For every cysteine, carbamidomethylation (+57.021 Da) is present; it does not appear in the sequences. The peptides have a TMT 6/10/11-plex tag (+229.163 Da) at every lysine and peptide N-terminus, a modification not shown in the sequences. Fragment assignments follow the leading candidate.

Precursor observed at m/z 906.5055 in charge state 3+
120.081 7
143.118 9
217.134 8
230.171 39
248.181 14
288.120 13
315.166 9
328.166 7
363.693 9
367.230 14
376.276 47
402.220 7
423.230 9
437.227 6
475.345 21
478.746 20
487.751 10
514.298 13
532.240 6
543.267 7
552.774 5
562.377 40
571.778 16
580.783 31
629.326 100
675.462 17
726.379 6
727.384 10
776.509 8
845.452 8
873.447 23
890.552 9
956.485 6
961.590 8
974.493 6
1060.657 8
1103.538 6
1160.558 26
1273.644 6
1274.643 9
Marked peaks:
  376.276 y1 +K
  475.345 y2 +V
  562.377 y3 +S
  675.462 y4 +L
  776.509 y5 +T
  890.552 y6 +N
  961.590 y7 +A
  1060.657 y8 +V
  367.230 b1 +H
  514.298 b2 +F
  629.326 b3 +D
  315.166 b3++
  726.379 b4 +P
  363.693 b4++
  873.447 b5 +F
  437.227 b5++
  974.493 b6 +T
  487.751 b6++
  1103.538 b7 +E
  1160.558 b8 +G
  580.783 b8++
  1273.644 b9 +I
  956.485 b6-H2O
  478.746 b6-H2O++
  543.267 b7-H2O++
  571.778 b8-H2O++
  845.452 a5
  288.120 TEG internal
  532.240 PFTEG internal
  120.081 imm(F)
  230.171 intact tag
ID: HFDPFTEGIVDGIVANTLSVK [0.99]
Mods: only the fixed ones | Molecular formula: C119[13C]8H199N27[15N]2O36 | Calculated monoisotopic mass: 2716.4842 Da | Mass error: +3.9 ppm | Matched intensity: 87% | Cleavages seen: 17 of 20 | Residues the ladder does not order: V10-I13

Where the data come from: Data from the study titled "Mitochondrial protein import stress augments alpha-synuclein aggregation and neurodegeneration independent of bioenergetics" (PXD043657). The analysed material came from Mus musculus. The sample: material: spinal cord, Triton X-100 insoluble fraction; extract: 0.5% Triton X-100 insoluble fraction. The peptides result from digestion with trypsin. Spectrometer: Orbitrap Fusion Lumos.